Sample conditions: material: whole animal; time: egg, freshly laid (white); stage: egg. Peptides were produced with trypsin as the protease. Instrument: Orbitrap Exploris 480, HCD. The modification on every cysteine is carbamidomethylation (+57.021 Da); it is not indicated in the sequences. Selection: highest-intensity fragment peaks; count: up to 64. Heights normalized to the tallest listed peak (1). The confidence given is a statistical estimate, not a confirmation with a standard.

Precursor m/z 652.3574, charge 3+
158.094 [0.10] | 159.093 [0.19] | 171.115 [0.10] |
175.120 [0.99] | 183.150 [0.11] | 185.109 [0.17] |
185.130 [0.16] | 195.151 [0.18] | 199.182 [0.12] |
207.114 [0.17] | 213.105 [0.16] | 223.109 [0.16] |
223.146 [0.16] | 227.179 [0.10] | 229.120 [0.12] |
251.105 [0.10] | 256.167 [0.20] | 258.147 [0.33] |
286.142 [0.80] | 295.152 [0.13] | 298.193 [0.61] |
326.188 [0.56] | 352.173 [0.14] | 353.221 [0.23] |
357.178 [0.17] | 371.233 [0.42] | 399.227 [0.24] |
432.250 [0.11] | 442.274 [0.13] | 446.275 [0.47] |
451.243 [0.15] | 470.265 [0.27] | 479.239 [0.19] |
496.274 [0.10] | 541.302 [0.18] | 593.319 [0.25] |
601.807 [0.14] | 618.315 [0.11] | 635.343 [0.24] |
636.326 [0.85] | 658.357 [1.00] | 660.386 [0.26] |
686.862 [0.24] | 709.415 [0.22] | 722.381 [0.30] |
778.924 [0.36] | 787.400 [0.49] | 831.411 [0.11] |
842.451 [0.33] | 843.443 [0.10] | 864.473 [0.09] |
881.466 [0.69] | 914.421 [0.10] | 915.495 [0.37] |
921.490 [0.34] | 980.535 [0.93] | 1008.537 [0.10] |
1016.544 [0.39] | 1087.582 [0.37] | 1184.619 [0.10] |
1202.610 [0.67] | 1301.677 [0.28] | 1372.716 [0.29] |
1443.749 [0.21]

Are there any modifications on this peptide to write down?
Yes, as follows: deamidation on N2.

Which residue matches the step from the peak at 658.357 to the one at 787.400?
Gap 129.043: glutamate (E), residue mass 129.043.

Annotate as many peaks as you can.
175.120 → y1 +R
446.275 → y4 +LAS
658.357 → y6 +PD
787.400 → y7 +E
915.495 → y8 +K
1016.544 → y9 +T
1087.582 → y10 +A
1202.610 → y11 +D
601.807 → y11++
1301.677 → y12 +V
1372.716 → y13 +A
686.862 → y13++
1443.749 → y14 +A
722.381 → y14++
778.924 → y15++ +L
921.490 → y18++ +N[+0.9840]GI
229.120 → b2 +IN[+0.9840]
286.142 → b3 +G
399.227 → b4 +I
158.094 → y1-NH3
258.147 → a3
371.233 → a4
171.115 → internal GI
185.130 → internal LA
199.182 → internal IL-CO
227.179 → internal IL
256.167 → internal LAA
357.178 → internal AAVD

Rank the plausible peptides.
IN[+0.9840]GILAAVDATKEPDLASR
Conf.: almost certain

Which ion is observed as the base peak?
Peak at m/z 658.357, assigned y6: the last 6 residues (PDLASR), charge 1+.

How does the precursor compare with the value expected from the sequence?
The computed m/z is 652.3530; the error is therefore +6.8 ppm.

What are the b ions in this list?
b2, b3 and b4.